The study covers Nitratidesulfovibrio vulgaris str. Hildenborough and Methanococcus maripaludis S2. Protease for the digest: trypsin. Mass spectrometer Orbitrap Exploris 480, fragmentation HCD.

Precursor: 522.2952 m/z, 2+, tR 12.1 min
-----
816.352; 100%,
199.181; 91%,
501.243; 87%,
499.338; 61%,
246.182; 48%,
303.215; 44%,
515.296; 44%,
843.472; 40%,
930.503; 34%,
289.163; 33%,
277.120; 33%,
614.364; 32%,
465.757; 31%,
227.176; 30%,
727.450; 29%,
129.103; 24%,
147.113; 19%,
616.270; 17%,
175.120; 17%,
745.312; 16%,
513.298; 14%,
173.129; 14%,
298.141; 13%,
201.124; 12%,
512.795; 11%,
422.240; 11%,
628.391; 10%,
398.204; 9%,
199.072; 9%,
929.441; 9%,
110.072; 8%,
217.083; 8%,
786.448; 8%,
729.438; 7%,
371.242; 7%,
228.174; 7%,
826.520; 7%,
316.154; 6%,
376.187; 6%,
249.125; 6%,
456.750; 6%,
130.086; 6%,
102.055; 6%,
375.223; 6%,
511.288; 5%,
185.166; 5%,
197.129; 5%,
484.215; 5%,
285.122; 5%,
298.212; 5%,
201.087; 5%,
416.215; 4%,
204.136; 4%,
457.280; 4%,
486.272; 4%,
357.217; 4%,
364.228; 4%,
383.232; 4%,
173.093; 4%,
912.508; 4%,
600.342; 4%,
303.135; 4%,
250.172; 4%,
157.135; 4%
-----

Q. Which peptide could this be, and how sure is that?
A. LSGGTIPDKR
P(correct): 99%

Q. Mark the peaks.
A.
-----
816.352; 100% [n/a],
199.181; 91% [n/a],
501.243; 87% [n/a],
499.338; 61% [n/a],
246.182; 48% [n/a],
303.215; 44% [y2],
515.296; 44% [y4],
843.472; 40% [y8],
930.503; 34% [y9],
289.163; 33% [n/a],
277.120; 33% [n/a],
614.364; 32% [n/a],
465.757; 31% [y9^2],
227.176; 30% [n/a],
727.450; 29% [n/a],
129.103; 24% [n/a],
147.113; 19% [n/a],
616.270; 17% [n/a],
175.120; 17% [y1],
745.312; 16% [n/a],
513.298; 14% [parent-18^2],
173.129; 14% [a2],
298.141; 13% [n/a],
201.124; 12% [b2],
512.795; 11% [n/a],
422.240; 11% [y8^2],
628.391; 10% [n/a],
398.204; 9% [b5-18],
199.072; 9% [n/a],
929.441; 9% [n/a],
110.072; 8% [n/a],
217.083; 8% [n/a],
786.448; 8% [y7],
729.438; 7% [n/a],
371.242; 7% [n/a],
228.174; 7% [n/a],
826.520; 7% [n/a],
316.154; 6% [n/a],
376.187; 6% [n/a],
249.125; 6% [n/a],
456.750; 6% [y9-18^2],
130.086; 6% [n/a],
102.055; 6% [n/a],
375.223; 6% [n/a],
511.288; 5% [b6-18],
185.166; 5% [n/a],
197.129; 5% [n/a],
484.215; 5% [n/a],
285.122; 5% [n/a],
298.212; 5% [n/a],
201.087; 5% [n/a],
416.215; 4% [b5],
204.136; 4% [n/a],
457.280; 4% [n/a],
486.272; 4% [n/a],
357.217; 4% [n/a],
364.228; 4% [n/a],
383.232; 4% [n/a],
173.093; 4% [n/a],
912.508; 4% [n/a],
600.342; 4% [n/a],
303.135; 4% [n/a],
250.172; 4% [n/a],
157.135; 4% [n/a]
-----

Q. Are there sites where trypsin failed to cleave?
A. It contains 1, located after K9.

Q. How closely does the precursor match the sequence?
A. From the calculated m/z, 522.2958, an error of -1.2 ppm follows.

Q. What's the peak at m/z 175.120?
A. The peak at m/z 175.120 is y1: the last residue (R), charge 1+.